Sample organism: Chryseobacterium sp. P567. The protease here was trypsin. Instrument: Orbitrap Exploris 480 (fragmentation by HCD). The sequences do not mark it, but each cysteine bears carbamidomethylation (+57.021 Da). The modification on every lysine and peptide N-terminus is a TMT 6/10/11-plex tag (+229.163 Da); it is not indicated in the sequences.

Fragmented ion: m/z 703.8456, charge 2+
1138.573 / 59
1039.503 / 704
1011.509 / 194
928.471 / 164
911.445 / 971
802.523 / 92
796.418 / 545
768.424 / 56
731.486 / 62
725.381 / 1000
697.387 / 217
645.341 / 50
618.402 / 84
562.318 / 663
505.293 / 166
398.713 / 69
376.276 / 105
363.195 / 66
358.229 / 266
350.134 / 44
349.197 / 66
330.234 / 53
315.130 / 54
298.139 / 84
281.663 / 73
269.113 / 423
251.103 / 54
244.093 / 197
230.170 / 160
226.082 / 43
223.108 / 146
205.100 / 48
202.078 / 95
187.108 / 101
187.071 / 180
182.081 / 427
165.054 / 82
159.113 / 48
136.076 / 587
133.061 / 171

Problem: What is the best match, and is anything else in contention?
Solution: QFGYADQVSY
Reliability: 0.99

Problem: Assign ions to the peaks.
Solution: 136.076 [Y immonium], 159.113 [int. VS-CO], 182.081 [y1], 187.071 [int. AD], 187.108 [int. VS], 230.170 [cleaved tag], 244.093 [int. DQ], 251.103 [y2-H2O], 269.113 [y2], 315.130 [int. ADQ], 330.234 [a1], 350.134 [int. YAD], 358.229 [b1], 505.293 [b2], 562.318 [b3], 697.387 [a4], 725.381 [b4], 768.424 [a5], 796.418 [b5], 911.445 [b6], 1011.509 [a7], 1039.503 [b7], 1138.573 [b8]

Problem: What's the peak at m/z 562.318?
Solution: m/z 562.318 represents b3, namely the first 3 residues (QFG), charge 1+.

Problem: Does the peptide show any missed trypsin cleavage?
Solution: Zero.